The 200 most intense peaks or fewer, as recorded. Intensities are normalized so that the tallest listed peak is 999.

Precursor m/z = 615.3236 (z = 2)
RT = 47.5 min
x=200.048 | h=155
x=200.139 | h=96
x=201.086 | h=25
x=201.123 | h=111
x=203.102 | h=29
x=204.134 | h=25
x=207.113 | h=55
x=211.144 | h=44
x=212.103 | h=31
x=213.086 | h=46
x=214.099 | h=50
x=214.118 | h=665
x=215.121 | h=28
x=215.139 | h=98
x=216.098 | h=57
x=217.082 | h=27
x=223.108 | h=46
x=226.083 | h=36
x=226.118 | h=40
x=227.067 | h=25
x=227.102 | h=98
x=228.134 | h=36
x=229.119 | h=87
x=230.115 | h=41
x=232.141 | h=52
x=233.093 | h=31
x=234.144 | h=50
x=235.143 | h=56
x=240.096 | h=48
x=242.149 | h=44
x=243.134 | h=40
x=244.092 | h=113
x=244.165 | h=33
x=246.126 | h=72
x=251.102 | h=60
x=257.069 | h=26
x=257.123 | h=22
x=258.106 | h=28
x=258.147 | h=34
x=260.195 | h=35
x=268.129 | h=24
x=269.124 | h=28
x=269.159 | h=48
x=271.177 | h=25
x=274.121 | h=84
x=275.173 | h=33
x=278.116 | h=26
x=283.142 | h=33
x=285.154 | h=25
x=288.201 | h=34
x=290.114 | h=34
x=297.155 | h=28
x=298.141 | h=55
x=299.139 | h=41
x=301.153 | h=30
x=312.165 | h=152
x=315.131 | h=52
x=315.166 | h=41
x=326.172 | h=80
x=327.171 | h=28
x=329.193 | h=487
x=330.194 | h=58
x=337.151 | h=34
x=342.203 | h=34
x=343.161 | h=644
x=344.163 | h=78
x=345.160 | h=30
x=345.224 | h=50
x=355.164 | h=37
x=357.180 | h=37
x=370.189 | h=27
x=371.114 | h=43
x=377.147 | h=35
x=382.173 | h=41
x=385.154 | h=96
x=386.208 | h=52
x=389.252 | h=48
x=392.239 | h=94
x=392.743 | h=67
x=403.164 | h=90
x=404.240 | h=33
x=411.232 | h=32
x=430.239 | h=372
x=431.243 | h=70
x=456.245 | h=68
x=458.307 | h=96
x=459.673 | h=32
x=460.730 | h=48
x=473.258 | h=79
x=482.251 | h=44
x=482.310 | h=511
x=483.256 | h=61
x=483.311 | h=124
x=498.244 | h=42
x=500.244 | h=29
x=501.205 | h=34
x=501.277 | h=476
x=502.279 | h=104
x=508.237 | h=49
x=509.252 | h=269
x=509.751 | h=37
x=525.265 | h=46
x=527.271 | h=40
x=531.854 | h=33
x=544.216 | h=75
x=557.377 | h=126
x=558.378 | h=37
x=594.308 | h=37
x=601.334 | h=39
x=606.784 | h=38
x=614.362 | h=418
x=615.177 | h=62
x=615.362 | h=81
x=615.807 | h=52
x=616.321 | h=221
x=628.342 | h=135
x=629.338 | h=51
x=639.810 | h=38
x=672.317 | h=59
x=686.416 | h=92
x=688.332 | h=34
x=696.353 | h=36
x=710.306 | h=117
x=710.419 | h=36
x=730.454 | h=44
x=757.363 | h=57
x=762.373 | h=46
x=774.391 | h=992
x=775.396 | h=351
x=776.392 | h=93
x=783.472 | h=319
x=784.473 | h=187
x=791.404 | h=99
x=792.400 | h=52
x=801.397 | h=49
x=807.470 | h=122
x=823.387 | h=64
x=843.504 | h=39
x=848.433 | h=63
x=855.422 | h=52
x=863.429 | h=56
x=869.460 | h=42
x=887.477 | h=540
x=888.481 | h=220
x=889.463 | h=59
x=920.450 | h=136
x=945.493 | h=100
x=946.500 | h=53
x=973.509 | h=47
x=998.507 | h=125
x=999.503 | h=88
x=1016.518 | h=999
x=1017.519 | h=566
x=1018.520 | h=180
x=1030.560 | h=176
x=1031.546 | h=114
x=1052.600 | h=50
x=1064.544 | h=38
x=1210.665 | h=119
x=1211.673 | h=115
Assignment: [+57.0215]-GVEIC[+57.0215]IATPGR [0.75]
Explained peaks:
1016.52,y9
774.39,y7
214.12,b2
343.16,b3
1017.52,y9 M+1
887.48,y8
329.19,y3
501.28,y5
430.24,y4
775.40,y7 M+1
888.48,y8 M+1
1018.52,y9 M+2
312.17,y3-NH3
201.12,int VE-CO
502.28,y5 M+1
215.14,int EI-CO
385.15,int EIC[+57.0215]-H2O
776.39,y7 M+2
403.16,int EIC[+57.0215]
229.12,int VE
274.12,int IC[+57.0215]
344.16,b3 M+1
246.13,int IC[+57.0215]-CO
431.24,y4 M+1
456.25,b4
330.19,y3 M+1
757.36,y7-NH3
232.14,y2
869.46,y8-H2O
315.17,a3
243.13,int EI
342.20,int VEI
345.16,int C[+57.0215]IA
500.24,y9-NH3²⁺
215.12,b2 M+1

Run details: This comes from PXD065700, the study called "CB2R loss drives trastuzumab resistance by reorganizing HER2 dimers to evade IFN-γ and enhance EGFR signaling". The origin of the sample is Homo sapiens. Experimental condition: strain: HEK293T; material: cells; genotype: wild type. enzyme=trypsin. Fragmentation: HCD; instrument: Q Exactive.